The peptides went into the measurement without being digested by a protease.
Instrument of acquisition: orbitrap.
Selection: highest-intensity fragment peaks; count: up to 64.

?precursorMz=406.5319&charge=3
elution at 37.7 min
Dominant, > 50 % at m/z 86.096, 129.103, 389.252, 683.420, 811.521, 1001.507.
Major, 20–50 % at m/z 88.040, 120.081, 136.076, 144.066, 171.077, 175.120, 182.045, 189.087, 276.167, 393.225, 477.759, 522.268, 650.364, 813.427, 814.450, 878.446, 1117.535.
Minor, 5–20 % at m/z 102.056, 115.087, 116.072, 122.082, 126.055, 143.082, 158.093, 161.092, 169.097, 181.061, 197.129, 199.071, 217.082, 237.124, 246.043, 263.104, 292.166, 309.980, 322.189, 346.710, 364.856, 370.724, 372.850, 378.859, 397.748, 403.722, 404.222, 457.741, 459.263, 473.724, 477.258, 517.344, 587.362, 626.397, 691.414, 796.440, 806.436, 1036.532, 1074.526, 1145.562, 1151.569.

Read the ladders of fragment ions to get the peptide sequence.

A precursor at m/z 406.5319 with charge 3+ means a neutral mass of 1216.574 Da.

The y ions, taken from the C-terminus, build up from water plus a proton (19.018):
y1 175.120: +156.102 = R
y2 322.189: +147.069 = F
y3 393.225: +71.036 = A
y4 522.268: +129.043 = E
y5 650.364: +128.096 = K
y6 813.427: +163.063 = Y
y8 1001.507: +188.080 = perhaps G + M, or S + T (order unknown)
What remains between the final y ion and the whole peptide (MH+)? 216.07 = perhaps C + L/I, or D + T, or E + S (order unknown)

Reading, N- to C-terminus: [gap 216.07][gap 188.080]YKEAFR (unresolved stretches are given as masses).

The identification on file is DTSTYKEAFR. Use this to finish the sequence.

216.07 Da is DT, whose residues add up to 216.075.
188.080 Da is ST, whose residues add up to 188.080.
Peptide mass: 1216.572 Da (calculated).

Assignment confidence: 99%
Fragment assignments: 88.04: a1, 102.06: E immonium, 120.08: F immonium, 136.08: Y immonium, 158.09: y1-NH3, 175.12: y1, 189.09: a2, 199.07: b2-H2O, 217.08: b2, 322.19: y2, 393.23: y3, 457.74: y7++, 522.27: y4, 650.36: y5, 813.43: y6, 1001.51: y8